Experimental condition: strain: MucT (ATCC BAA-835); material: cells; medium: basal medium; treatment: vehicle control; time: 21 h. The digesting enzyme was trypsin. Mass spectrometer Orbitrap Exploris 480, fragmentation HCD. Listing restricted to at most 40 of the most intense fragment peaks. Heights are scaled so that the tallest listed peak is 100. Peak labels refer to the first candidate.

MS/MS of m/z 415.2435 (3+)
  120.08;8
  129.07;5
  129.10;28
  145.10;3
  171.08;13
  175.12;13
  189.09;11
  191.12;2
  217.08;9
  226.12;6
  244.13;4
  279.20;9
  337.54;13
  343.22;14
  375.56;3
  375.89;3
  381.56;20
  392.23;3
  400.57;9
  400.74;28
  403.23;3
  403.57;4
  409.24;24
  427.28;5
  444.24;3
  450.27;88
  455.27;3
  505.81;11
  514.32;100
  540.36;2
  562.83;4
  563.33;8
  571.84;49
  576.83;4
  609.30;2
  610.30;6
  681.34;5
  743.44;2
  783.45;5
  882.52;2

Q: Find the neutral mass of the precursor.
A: By the relation M = (m/z − 1.00728) × 3, M is 1242.709 Da.

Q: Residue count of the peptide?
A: 10 amino acid residues.

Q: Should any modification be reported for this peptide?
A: No.

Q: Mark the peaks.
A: {"175.12": "y1 +R", "279.20": "y4 2+ +LLR", "400.74": "y6 2+ +NE", "450.27": "y7 2+ +V", "514.32": "y8 2+ +K", "343.22": "y8 3+", "571.84": "y9 2+ +D", "381.56": "y9 3+", "217.08": "b2 +TD", "444.24": "b4 +KV", "427.28": "y3-NH3", "540.36": "y4-NH3", "783.45": "y6-NH3", "392.23": "y6-NH3 2+", "882.52": "y7-NH3", "505.81": "y8-NH3 2+", "562.83": "y9-H2O 2+", "563.33": "y9-NH3 2+", "189.09": "a2", "409.24": "parent-H2O 3+", "244.13": "internal DK"}

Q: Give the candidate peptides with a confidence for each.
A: TDKVNELLRR [99%]